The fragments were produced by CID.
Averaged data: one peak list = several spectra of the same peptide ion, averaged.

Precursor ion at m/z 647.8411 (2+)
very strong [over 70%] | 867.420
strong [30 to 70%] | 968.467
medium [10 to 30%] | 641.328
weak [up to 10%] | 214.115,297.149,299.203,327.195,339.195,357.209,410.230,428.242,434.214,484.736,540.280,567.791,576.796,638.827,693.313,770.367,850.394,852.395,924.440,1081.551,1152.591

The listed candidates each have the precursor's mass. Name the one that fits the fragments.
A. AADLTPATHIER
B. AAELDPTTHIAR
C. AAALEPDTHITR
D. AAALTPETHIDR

D, peptide AAALTPETHIDR. Count the b and y ions that match: 2 for A, 2 for B, 7 for C and 13 for D.

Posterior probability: 99%
Peak labels: 540.280 y4, 641.328 y5, 770.367 y6, 867.420 y7, 434.214 y7²⁺, 968.467 y8, 484.736 y8²⁺, 1081.551 y9, 1152.591 y10, 576.796 y10²⁺, 214.115 b3, 327.195 b4, 428.242 b5, 850.394 y7-NH3, 567.791 y10-H2O²⁺, 410.230 b5-H2O, 299.203 a4, 638.827 precursor-H2O²⁺, 357.209 int. AALT, 693.313 int. PETHID